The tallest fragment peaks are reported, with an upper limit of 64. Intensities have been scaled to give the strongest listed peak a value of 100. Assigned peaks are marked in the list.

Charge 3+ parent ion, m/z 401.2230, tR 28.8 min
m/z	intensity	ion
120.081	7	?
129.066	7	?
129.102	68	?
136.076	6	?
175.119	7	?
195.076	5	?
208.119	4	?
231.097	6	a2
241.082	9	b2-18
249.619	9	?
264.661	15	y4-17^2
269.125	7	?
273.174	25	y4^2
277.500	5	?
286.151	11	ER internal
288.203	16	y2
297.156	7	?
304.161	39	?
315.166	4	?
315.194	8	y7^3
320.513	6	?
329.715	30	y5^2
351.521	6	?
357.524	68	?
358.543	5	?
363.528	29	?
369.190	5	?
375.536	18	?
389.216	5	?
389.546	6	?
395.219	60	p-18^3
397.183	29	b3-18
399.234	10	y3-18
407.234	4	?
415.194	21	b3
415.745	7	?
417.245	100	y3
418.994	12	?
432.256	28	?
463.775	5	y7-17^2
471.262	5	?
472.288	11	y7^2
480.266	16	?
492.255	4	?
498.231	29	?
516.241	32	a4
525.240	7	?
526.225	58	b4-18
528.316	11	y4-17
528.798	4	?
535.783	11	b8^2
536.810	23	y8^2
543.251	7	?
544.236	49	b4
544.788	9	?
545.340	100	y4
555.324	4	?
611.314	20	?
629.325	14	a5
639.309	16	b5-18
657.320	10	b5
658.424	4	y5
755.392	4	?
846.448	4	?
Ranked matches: {"EEREIKERI": "99%"}
Calculated mass: 1200.6463 Da
Precursor mass error: +0.8 ppm
Explained intensity: 58%
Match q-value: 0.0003
Residues the ladder does not order: none

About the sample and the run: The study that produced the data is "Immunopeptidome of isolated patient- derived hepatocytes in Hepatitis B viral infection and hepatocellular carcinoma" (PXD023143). Species sampled: Homo sapiens. The sample: extract: HLA-I bound peptides (immunoprecipitation). Digestion protocol: none (no protease). The measurements used Orbitrap Fusion Lumos as the mass spectrometer and HCD for fragmentation.